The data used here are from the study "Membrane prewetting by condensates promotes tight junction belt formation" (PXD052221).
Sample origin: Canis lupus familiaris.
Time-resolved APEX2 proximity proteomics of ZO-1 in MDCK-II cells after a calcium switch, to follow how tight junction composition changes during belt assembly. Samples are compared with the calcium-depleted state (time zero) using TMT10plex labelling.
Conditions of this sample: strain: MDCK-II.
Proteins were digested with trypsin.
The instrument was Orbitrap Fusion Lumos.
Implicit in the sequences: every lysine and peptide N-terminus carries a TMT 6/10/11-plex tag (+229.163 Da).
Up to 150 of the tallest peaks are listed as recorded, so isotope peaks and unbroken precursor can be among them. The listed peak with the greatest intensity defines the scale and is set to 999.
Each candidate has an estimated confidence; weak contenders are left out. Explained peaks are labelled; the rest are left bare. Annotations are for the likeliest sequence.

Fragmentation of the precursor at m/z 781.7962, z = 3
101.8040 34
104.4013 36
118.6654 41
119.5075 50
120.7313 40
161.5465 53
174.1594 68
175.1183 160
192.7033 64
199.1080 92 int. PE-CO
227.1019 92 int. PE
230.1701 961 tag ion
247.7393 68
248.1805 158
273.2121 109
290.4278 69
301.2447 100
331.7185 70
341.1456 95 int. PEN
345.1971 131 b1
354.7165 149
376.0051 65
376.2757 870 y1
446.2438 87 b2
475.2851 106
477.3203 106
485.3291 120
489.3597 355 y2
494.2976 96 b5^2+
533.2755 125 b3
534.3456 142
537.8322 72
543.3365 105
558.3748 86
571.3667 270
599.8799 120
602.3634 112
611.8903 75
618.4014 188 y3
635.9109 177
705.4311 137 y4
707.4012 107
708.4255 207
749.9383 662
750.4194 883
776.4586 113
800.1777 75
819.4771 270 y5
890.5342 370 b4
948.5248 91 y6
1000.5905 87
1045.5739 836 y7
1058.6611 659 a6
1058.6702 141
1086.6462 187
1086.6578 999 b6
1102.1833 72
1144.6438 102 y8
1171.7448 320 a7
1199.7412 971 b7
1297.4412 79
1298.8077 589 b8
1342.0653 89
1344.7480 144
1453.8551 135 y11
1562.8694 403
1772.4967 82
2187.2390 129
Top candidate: DTSKPVIVPENSEIK 0.99
Modifications: only the fixed ones
Error: +0.1 ppm
Share of listed intensity explained: 58%
Backbone bonds with an ion: 14 of 14
From protein: Zinc finger protein 638 (ZNF638, A0A8I3PFL8)
Measured neutral mass: 2342.367 Da
Residues whose order the peaks leave open: none